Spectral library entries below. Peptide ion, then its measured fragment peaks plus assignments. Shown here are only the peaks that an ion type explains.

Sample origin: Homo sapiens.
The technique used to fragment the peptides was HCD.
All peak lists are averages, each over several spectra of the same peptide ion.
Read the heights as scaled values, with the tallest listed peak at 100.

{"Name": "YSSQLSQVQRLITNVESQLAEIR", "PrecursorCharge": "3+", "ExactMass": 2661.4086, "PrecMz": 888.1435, "mz": [1373.748, 1372.748, 1259.660, 1158.614, 1044.572, 945.502, 816.458, 729.427, 649.289, 601.368, 488.284, 444.203, 442.260, 417.247, 329.182, 315.167, 311.172, 297.157, 288.203, 243.133, 242.148, 228.133, 216.098, 214.116, 201.126, 198.086, 186.122, 175.119, 136.074, 102.055, 101.071], "intensity": [10, 6, 52, 37, 34, 100, 56, 17, 5, 24, 24, 3, 2, 30, 16, 11, 7, 4, 75, 4, 3, 10, 48, 3, 5, 13, 3, 53, 5, 4, 10], "label": ["y12 iso1", "y12", "y11", "y10", "y9", "y8", "y7", "y6", "b6-17", "y5", "y4", "internal-TNVE", "internal-LITN", "y3", "internal-SQL", "internal-SQV", "internal-SQL-18", "internal-SQV-18", "y2", "internal-EI", "internal-QL", "internal-QV", "internal-SQ", "internal-NV", "internal-LS", "internal-SQ-18", "internal-NV-28", "y1", "Imm-Y", "Imm-E", "Imm-Q"]}
Probability correct: 0.99

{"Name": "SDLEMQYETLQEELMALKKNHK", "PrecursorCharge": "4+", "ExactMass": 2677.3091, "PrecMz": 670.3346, "mz": [988.513, 988.025, 979.520, 969.558, 906.478, 897.480, 867.376, 841.957, 838.530, 833.451, 791.435, 767.490, 734.898, 726.385, 725.891, 704.295, 662.353, 661.862, 576.235, 541.831, 526.309, 485.281, 445.193, 398.215, 387.152, 316.155, 293.114, 284.171, 260.106, 259.095, 243.135, 242.148, 241.082, 229.117, 225.123, 215.139, 203.067, 201.123, 197.130, 187.145, 185.128], "intensity": [35, 22, 31, 37, 43, 41, 22, 71, 37, 38, 44, 36, 84, 100, 39, 23, 52, 30, 29, 27, 28, 23, 81, 29, 23, 34, 38, 28, 38, 22, 72, 38, 40, 30, 27, 56, 59, 31, 23, 47, 31], "label": ["y16^2 iso1", "y16^2", "y16-17^2", "y8", "y15^2", "y15-18^2", "b7", "y14^2", "y7", "y14-17^2", "y13^2", "y6", "y12^2", "y12-17^2", "y12-18^2", "b6", "y11-17^2", "y11-18^2", "b5", "y9^2", "y4", "y8^2", "b4", "y3", "internal-QEE", "b3", "internal-YE", "y2", "internal-MQ", "internal-EE", "internal-LE", "internal-LQ", "internal-EE-18", "internal-DL", "internal-LE-18", "internal-TL", "b2", "internal-DL-28", "internal-TL-18", "internal-TL-28", "internal-AL"]}
Probability correct: 0.99